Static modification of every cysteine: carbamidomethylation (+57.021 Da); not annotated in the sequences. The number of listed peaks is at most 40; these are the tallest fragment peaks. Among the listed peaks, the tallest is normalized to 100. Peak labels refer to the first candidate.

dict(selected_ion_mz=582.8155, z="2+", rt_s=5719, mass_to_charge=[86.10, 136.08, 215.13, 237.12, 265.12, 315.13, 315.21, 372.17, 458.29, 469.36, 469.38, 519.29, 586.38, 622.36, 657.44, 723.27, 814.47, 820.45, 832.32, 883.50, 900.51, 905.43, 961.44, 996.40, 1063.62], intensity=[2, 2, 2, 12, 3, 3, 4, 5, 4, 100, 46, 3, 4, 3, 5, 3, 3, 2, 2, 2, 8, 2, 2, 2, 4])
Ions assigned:
458.29,y4
586.38,y5
657.44,y6
900.51,y8
265.12,b2
905.43,b8
883.50,y8-NH3
237.12,a2
136.08,imm. Y
Proposed peptide: TYDQAKPTIK
Probability correct: 0.99
Modified residues: none
Formula: C52H85N13O17
Calculated mass: 1163.6186 Da
Precursor mass error: -1.9 ppm
Matched intensity: 19%
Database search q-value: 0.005
Observed mass: 1163.616 Da
Cleavage: one end was not made by the enzyme

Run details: Protein cleavage by trypsin.